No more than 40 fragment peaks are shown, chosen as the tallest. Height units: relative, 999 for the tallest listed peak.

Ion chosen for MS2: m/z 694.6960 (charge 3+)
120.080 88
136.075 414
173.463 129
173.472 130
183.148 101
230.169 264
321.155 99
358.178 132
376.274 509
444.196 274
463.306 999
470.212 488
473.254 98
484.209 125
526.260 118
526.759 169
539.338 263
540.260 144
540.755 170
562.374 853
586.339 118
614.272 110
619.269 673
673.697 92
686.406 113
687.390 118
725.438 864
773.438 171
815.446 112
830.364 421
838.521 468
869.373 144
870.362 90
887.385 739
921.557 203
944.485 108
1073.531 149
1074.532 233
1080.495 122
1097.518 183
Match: [+229.1629]-DC[+57.0215]NPNGPLM[+15.9949]LYVSK[+229.1629]
How sure: 0.99
Modifications: a TMT 6/10/11-plex tag on the N-terminus, carbamidomethylation on C2, oxidation on M9 and a TMT 6/10/11-plex tag on K14
Intensity explained: 66%
Bonds covered: 9 of 13
Protein match: Elongation factor 2 (CTHT_0033570, G0S5T7)
Order not fixed by the main ion series: D1-N3, P4-N5, P7-L8
Fragment ions: y1 376.274, y2 463.306, y3 562.374, y4 725.438, y5 838.521, b3 619.269, b5 830.364, b6 887.385, b8 1097.518, y6-CH4SO 921.557, b6-H2O 869.373, b6-NH3 870.362, b8-NH3 1080.495, int PLM[+15.9949] 358.178, imm. Y 136.075, cleaved tag 230.169

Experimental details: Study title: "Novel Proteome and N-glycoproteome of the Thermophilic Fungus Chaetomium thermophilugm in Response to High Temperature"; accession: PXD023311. Sample origin: Thermochaetoides thermophila. Conditions of this sample: strain: CGMCC 3.17990; material: mycelium; medium: CCM medium; time: 3 days growth; temperature: 30, 50 and 55 °C mixed in one TMT set; fraction: 10. Proteins were digested with trypsin. Acquired on Q Exactive Plus with HCD.